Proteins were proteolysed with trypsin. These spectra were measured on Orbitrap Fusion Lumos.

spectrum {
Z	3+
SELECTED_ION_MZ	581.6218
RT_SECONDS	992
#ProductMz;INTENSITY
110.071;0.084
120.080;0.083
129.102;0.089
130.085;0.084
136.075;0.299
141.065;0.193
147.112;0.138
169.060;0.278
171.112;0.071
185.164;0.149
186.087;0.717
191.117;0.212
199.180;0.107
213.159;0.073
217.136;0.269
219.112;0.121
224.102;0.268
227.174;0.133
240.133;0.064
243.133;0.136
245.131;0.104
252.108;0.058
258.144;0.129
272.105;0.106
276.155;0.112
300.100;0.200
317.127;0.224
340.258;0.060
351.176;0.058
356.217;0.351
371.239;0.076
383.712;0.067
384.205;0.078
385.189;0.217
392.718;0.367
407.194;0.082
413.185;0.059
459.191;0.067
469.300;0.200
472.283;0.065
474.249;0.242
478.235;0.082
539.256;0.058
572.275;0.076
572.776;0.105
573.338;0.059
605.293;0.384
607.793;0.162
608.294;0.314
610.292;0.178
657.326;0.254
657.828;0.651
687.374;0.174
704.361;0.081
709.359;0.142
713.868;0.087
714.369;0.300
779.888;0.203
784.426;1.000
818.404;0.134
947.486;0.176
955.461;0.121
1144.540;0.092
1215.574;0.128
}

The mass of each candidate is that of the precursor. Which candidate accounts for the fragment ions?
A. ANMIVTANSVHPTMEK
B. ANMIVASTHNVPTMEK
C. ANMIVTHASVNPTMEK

ANMIVASTHNVPTMEK, listed as B. Matching the b and y ions to the spectrum gives 9 for A, 14 for B and 10 for C.

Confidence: 99%
Explained peaks: 147.11 (y1 +K), 276.16 (y2 +E), 407.19 (y3 +M), 605.29 (y5 +PT), 704.36 (y6 +V), 818.40 (y7 +N), 955.46 (y8 +H), 478.24 (y8(2+)), 572.28 (y10(2+) +ST), 607.79 (y11(2+) +A), 657.33 (y12(2+) +V), 713.87 (y13(2+) +I), 186.09 (b2 +AN), 317.13 (b3 +M), 129.10 (y1-H2O), 130.09 (y1-NH3), 258.14 (y2-H2O), 169.06 (b2-NH3), 300.10 (b3-NH3), 413.19 (b4-NH3), 351.18 (internal-HNV), 459.19 (internal-PTME), 110.07 (immonium H), 572.78 (y10(2+)+i)